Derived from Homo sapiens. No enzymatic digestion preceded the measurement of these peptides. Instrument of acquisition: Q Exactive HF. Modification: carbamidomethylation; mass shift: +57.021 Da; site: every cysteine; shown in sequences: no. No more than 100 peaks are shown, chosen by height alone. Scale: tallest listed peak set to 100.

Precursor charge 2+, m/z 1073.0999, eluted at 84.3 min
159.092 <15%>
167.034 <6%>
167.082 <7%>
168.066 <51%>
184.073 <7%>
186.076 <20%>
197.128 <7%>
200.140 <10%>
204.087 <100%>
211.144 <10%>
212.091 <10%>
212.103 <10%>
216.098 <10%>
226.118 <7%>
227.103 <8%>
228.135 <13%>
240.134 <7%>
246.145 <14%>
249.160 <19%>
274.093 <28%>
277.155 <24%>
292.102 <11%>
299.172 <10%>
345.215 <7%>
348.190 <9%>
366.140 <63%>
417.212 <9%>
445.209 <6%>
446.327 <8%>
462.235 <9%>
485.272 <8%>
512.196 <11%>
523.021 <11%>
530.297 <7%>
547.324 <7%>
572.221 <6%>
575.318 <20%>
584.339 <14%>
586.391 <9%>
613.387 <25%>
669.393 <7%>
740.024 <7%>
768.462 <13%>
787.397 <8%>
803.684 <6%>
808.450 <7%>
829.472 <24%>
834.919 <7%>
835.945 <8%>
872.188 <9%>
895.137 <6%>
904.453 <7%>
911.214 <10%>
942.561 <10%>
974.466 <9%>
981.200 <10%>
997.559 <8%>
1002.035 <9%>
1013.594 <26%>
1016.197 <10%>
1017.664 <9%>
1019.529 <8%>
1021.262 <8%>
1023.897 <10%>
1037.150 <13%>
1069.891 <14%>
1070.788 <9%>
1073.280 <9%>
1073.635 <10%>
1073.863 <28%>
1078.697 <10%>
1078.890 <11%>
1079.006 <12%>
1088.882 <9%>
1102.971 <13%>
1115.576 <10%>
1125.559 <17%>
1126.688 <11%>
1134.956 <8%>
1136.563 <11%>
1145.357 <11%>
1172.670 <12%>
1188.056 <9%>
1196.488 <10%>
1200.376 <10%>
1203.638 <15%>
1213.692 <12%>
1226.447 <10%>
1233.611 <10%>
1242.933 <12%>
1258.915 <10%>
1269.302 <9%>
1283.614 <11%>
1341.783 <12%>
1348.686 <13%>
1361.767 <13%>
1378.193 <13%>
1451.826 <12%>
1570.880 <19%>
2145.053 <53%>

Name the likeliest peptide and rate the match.
YLANLTQSQIALNEKLVNL (near certain)

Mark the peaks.
228.14 y2-H2O, 246.15 y2, 249.16 a2, 277.16 b2, 299.17 internal LAN, 345.22 y3, 348.19 b3, 445.21 b4-NH3, 462.24 b4, 485.27 internal LNEK, 547.32 a5, 575.32 b5, 586.39 y5, 787.40 b7-NH3, 829.47 y7, 835.95 b15-NH3^2+, 942.56 y8, 1013.59 y9, 1019.53 b9, 1115.58 b10-NH3, 1126.69 y10, 1203.64 b11, 1341.78 y12, 1451.83 y13-H2O, 1570.88 y14